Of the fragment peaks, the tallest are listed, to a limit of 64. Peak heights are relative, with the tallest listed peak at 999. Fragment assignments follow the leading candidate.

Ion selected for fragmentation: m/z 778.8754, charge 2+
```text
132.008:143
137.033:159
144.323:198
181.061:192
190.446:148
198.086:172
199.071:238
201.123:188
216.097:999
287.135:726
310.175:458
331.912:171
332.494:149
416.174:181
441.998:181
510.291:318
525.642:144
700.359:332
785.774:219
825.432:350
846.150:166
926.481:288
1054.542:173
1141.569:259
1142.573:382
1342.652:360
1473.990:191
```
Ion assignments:
y2: 310.175
y4: 510.291
y7: 825.432
y8: 926.481
y9: 1054.542
y10: 1141.569
b2: 216.097
b3: 287.135
b4: 416.174
b2-H2O: 198.086
b2-NH3: 199.071
internal-VT: 201.123
Match: SQAESQTSEVTVYK
Estimated confidence: confident
Alternative assignments: none found
Molecular formula: C65H105N17O27
Cleavages seen: 8 of 13
Neutral mass: 1555.736 Da
Residues the ladder does not order: S1-Q2, S8-V10, T11-V12, Y13-K14

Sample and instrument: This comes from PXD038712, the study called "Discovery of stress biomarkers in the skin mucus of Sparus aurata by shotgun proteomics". Taxonomy: Sparus aurata. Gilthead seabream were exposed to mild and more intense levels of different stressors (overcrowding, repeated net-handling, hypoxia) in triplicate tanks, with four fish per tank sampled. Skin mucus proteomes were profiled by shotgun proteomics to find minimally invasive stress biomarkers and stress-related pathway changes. The sample: material: skin mucus; treatment: hypoxia. Digestion: trypsin. Mass spectrometer: Q Exactive.